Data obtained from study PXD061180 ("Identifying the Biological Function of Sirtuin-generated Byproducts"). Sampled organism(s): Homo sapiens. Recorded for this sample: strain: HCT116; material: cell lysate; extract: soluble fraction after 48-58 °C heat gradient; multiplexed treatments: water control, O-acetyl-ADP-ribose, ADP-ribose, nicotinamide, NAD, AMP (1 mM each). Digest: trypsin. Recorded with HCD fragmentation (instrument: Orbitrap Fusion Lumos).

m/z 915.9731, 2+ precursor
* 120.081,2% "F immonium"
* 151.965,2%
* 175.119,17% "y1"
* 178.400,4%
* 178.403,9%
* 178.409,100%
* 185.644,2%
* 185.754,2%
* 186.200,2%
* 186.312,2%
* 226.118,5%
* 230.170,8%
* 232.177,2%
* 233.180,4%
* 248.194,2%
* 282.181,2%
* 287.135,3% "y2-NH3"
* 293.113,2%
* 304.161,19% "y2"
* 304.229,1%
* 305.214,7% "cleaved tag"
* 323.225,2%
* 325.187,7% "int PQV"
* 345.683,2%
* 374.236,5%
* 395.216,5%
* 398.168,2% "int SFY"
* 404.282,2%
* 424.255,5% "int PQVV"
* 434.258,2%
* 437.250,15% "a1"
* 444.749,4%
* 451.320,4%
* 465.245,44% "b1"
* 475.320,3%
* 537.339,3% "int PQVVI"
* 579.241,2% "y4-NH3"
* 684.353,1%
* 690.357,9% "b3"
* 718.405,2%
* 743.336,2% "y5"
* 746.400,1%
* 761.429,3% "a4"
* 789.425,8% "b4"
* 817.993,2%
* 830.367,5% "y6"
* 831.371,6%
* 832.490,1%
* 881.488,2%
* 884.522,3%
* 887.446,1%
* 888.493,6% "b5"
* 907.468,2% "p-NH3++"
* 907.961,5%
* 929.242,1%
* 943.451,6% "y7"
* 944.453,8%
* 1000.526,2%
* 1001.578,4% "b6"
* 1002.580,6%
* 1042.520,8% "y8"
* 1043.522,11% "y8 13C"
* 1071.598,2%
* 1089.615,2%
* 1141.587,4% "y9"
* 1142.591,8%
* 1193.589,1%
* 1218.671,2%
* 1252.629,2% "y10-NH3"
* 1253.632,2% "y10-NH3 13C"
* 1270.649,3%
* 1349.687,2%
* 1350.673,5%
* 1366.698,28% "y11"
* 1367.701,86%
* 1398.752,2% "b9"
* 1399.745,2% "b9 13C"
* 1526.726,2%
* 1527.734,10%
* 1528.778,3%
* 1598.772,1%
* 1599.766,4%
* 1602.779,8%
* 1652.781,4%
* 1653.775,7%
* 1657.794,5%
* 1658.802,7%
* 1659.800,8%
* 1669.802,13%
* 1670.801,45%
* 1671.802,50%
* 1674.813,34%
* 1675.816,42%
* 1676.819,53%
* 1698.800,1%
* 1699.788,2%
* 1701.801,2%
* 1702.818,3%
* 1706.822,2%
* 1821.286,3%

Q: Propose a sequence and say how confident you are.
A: (+304.21)-C(+57.02)PQVVISFYEER
Confidence in the match: secure, 99%

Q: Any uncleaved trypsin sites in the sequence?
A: Zero.

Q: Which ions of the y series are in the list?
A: y1, y2, y5, y6, y7, y8, y9 and y11.